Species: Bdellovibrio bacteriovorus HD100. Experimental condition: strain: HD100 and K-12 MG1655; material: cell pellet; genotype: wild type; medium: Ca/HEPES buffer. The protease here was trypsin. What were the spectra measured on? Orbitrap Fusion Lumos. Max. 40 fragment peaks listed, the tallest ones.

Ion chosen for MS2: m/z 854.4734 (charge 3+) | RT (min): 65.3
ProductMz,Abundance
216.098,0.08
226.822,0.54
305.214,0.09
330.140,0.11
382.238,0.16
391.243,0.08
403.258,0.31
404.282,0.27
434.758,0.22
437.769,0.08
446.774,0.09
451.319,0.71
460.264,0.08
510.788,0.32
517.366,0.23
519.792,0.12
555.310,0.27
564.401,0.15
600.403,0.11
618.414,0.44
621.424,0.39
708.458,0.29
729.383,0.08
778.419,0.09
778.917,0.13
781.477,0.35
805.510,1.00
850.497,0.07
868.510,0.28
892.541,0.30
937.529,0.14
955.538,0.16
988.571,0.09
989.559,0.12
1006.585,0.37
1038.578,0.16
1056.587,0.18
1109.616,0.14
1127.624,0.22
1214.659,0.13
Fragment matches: 451.319 -> y1, 564.401 -> y2, 621.424 -> y3, 708.458 -> y4, 805.510 -> y5, 403.258 -> y5(2+), 892.541 -> y6, 446.774 -> y6(2+), 1006.585 -> y7, 404.282 -> b1, 517.366 -> b2, 618.414 -> b3, 781.477 -> b4, 868.510 -> b5, 955.538 -> b6, 1056.587 -> b7, 1127.624 -> b8, 1214.659 -> b9, 437.769 -> y6-H2O(2+), 988.571 -> y7-H2O, 989.559 -> y7-NH3, 600.403 -> b3-H2O, 850.497 -> b5-H2O, 937.529 -> b6-H2O, 1038.578 -> b7-H2O, 1109.616 -> b8-H2O, 216.098 -> int. SQ, 330.140 -> int. SQN, 305.214 -> intact tag
Peptide: [TMTpro]-VLTYSSTASQNVNSPSGLK[TMTpro]
Match confidence: 99%
Mods: a TMTpro tag on the N-terminus and a TMTpro tag on K19
Chemical formula: C99[13C]14H187N25[15N]4O37
Precursor mass error: -0.4 ppm
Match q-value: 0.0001
Protein: Putative fibronectin type III domain protein (Bd2866, Q6MJB5)
Organism: Bdellovibrio bacteriovorus
Neutral mass: 2560.398 Da
Order not fixed by the main ion series: Q10-V12